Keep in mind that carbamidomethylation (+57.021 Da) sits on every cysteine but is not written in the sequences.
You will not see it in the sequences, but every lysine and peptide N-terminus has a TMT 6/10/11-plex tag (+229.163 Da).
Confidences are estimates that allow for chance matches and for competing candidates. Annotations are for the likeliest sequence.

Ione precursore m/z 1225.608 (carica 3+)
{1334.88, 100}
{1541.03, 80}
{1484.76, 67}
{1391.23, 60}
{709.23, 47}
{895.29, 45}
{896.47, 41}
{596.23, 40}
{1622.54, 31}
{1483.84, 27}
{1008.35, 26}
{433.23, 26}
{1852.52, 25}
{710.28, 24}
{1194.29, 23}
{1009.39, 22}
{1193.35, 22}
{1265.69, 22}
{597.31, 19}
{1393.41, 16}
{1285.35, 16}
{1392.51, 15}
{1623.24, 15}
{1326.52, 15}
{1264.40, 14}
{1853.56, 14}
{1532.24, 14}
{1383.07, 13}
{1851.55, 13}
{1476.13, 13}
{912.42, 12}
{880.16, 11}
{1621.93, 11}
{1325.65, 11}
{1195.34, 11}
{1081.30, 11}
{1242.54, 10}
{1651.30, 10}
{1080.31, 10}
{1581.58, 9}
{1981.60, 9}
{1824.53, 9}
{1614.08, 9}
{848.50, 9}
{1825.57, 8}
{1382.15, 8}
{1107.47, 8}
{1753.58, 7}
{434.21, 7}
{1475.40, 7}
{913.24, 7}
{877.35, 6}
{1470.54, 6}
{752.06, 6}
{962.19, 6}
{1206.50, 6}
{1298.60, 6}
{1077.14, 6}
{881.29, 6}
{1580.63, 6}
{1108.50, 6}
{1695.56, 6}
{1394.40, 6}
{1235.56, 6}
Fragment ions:
- 433.23: y2 +GK
- 596.23: y3 +Y
- 709.23: y4 +L
- 895.29: y5 +W
- 1008.35: y6 +L
- 1107.47: y7 +V
- 1235.56: y8 +Q
- 1580.63: y11 +GCQ
- 912.42: y13++ +EN
- 962.19: y14++ +V
- 1206.50: y18++
- 1298.60: y20++ +LA
- 752.06: b5
- 880.16: b7 +GA
- 1080.31: b9 +SL
- 1193.35: b10 +L
- 1264.40: b11 +A
- 1392.51: b12 +Q
- 1851.55: b16
- 1483.84: b25++
- 1621.93: b27++ +LY
- 434.21: y2 isotope
- 597.31: y3 isotope
- 710.28: y4 isotope
- 881.29: b7 isotope
- 1108.50: y7 isotope
- 1393.41: b12 isotope
Proposed sequence: MGGNYGASLLAQCEAVENGCQQVLWLYGK
Estimated probability: 0.99
Alternatives: nothing close
Mods: only the fixed ones
Chemical formula: C155[13C]8H254N40[15N]2O48S3
Backbone bonds with an ion: 16 of 28
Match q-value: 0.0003
Protein match: Branched-chain-amino-acid aminotransferase, cytosolic (Bcat1, P24288)

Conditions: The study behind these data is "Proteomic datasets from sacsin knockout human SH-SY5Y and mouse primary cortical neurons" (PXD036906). The sample was taken from Mus musculus. Digest: trypsin. The data were collected using CID fragmentation. The fragment scans are low resolution (about ±0.5 m/z).